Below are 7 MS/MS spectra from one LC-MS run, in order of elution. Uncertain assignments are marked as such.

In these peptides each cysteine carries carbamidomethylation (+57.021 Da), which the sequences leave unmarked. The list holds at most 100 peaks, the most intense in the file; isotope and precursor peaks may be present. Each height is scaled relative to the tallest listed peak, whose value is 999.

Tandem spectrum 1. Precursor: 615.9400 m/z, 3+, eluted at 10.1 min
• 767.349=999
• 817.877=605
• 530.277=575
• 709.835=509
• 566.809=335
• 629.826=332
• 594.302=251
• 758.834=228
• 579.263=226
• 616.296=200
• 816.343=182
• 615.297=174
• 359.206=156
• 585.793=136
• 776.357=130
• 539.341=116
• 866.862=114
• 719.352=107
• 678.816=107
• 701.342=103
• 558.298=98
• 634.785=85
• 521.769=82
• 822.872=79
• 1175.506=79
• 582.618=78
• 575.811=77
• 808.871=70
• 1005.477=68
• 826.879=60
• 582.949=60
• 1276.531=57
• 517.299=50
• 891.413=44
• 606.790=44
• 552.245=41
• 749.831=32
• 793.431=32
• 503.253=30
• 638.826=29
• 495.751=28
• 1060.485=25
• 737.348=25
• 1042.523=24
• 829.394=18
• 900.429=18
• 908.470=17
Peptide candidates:
- LTDCAQPSRPHGS[Phospho]PSR	75%
- LTDCAQPS[Phospho]RPHGSPSR	20%
These differ only in where the modification sits.
Peak annotations, taking the likeliest candidate: y3 = 359.206, y10-H3PO4++ = 530.277, y10++ = 579.263, y11-H3PO4++ = 594.302, y12-H3PO4++ = 629.826, y11-NH3++ = 634.785, y12++ = 678.816, y13-H3PO4++ = 709.835, y7-H3PO4 = 719.352, y13-H2O++ = 749.831, y13++ = 758.834, y14-H3PO4++ = 767.349, y14++ = 816.343, y15-H3PO4++ = 817.877, y15++ = 866.862, y9 = 1060.485

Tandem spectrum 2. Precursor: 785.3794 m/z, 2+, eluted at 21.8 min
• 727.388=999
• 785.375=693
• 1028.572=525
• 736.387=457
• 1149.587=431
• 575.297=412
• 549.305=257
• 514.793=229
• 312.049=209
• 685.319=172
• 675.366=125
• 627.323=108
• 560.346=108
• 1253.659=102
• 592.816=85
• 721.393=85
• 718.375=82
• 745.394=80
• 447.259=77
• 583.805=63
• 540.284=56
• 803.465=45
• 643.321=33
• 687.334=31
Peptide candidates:
- SISSS[Phospho]PQKDLTQAK	95%
Formula: C62H109N18O27P
Monoisotopic mass: 1568.7447 Da
Precursor error: -0.3 ppm
Backbone bonds with an ion: 6 of 13
Termini: one end was not made by the enzyme
Peak annotations: y4 = 447.259, y9++ = 514.793, y10-H3PO4++ = 549.305, y5 = 560.346, y11-H3PO4++ = 592.816, y6 = 675.366, y12++ = 685.319, p-H3PO4++ = 736.387, y7 = 803.465, y9 = 1028.572

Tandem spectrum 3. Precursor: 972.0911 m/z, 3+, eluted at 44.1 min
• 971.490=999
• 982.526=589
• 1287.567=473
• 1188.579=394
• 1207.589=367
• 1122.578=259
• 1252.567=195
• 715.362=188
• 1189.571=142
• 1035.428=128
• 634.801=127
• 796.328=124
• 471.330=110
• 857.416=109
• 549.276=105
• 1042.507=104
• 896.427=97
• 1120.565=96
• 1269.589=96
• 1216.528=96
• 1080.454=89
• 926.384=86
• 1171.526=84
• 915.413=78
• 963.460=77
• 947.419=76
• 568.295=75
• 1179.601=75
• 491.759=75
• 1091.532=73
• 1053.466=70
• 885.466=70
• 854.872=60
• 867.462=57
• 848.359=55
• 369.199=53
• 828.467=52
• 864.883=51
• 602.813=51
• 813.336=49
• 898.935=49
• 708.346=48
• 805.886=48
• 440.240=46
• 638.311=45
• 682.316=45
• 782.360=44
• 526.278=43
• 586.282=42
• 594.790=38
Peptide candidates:
- EIAATCSGTEWGQSSGAAS[Phospho]PGLFQAGHR with an M+1 precursor	85%
Formula: C119H182N37O45PS
Monoisotopic mass: 2912.2549 Da
Backbone bonds with an ion: 7 of 27
Peak annotations: y3 = 369.199, y4 = 440.240, y9++ = 491.759, y10-H3PO4++ = 526.278, y5 = 568.295, y6 = 715.362, y8 = 885.466, y18++ = 947.419, y9 = 982.526, y20-H2O++ = 1053.466, y11-H3PO4 = 1122.578

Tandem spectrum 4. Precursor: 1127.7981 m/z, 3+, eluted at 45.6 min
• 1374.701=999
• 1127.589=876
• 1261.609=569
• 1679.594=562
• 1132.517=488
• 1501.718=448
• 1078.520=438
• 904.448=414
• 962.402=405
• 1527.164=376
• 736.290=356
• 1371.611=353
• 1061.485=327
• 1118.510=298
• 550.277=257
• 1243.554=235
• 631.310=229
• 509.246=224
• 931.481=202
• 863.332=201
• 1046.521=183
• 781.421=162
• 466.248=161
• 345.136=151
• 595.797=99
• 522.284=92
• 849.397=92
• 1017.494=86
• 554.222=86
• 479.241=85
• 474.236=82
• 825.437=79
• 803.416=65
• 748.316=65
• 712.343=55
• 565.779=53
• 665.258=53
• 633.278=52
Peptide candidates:
- MLPHAPGVQMQAIPEDAVHEDS[Phospho]GDEDGEDPD	90%
Formula: C136H206N37O58PS2
Monoisotopic mass: 3380.3486 Da
Precursor error: +7.0 ppm
Backbone bonds with an ion: 7 of 30
Termini: one end was not made by the enzyme
Peak annotations: b9++ = 466.248, b4 = 479.241, a5 = 522.284, b5 = 550.277, b11++ = 595.797, b12++ = 631.310, b8 = 803.416, b16-H2O++ = 849.397, b9 = 931.481, b12 = 1261.609, b13 = 1374.701, b29-H3PO4++ = 1527.164

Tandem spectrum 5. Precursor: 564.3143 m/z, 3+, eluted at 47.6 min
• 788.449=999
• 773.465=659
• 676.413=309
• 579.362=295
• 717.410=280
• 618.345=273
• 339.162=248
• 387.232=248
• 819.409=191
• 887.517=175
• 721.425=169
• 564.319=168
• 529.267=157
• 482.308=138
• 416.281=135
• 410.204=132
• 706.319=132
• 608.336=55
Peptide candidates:
- KT[Phospho]PELGIVPPPPIPR	90%
Formula: C76H128N19O22P
Monoisotopic mass: 1689.9219 Da
Precursor error: -0.5 ppm
Backbone bonds with an ion: 6 of 14
Peak annotations: y7++ = 387.232, b7++ = 410.204, y4 = 482.308, y5 = 579.362, b6-H3PO4 = 608.336, y6 = 676.413, b6 = 706.319, b7-H3PO4 = 721.425, y7 = 773.465, b7 = 819.409

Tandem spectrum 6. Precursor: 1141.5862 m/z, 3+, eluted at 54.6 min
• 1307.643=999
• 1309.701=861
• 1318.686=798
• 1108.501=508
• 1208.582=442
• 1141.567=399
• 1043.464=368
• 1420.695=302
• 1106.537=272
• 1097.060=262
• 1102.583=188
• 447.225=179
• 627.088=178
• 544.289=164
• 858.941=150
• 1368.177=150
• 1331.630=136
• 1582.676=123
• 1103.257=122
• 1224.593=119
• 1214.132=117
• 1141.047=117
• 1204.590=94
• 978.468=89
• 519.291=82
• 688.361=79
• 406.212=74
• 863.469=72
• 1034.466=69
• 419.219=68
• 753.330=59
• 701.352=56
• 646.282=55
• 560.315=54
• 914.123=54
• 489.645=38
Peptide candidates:
- LDAFLQPLSKPLSS[Phospho]QPQAIVTEDKTDISSGR with an M+1 precursor	40%
- LDAFLQPLSKPLS[Phospho]SQPQAIVTEDKTDISSGR with an M+1 precursor	30%
- LDAFLQPLS[Phospho]KPLSSQPQAIVTEDKTDISSGR with an M+1 precursor	15%
These differ only in where the modification sits.
Peak annotations, taking the likeliest candidate: y4 = 406.212, b4 = 447.225, y5 = 519.291, b5 = 560.315, b6 = 688.361, y16++ = 858.941, y8 = 863.469, y9 = 978.468, y20++ = 1106.537, y11 = 1208.582, b22-NH3++ = 1214.132, y12 = 1307.643, y25-H3PO4++ = 1318.686

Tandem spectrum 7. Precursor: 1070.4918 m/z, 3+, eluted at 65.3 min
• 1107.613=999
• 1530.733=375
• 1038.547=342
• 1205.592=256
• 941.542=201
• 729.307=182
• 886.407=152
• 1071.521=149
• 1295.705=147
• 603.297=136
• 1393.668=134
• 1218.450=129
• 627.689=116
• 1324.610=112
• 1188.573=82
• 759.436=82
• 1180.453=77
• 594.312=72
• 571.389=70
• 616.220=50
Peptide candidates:
- DPSSNDINGGM[Oxidation]EPTPSTVSTPS[Phospho]PSADLLGLR with an M+1 precursor	45%
- DPSSNDIN[Deamidated]GGM[Oxidation]EPTPSTVSTPS[Phospho]PSADLLGLR	15%
A deamidated peptide is hard to tell from a heavier isotope of the unmodified one.
Peak annotations, taking the likeliest candidate: y5 = 571.389, y11++ = 603.297, b6 = 616.220, b7 = 729.307, y9 = 941.542, y11-H3PO4 = 1107.613, y11-NH3 = 1188.573, y11 = 1205.592, y13-H3PO4 = 1295.705, y13 = 1393.668

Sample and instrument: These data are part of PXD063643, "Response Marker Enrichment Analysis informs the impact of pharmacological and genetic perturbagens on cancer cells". The sample material stems from Homo sapiens. The enzyme used for digestion was trypsin. The peptides were measured on Q Exactive.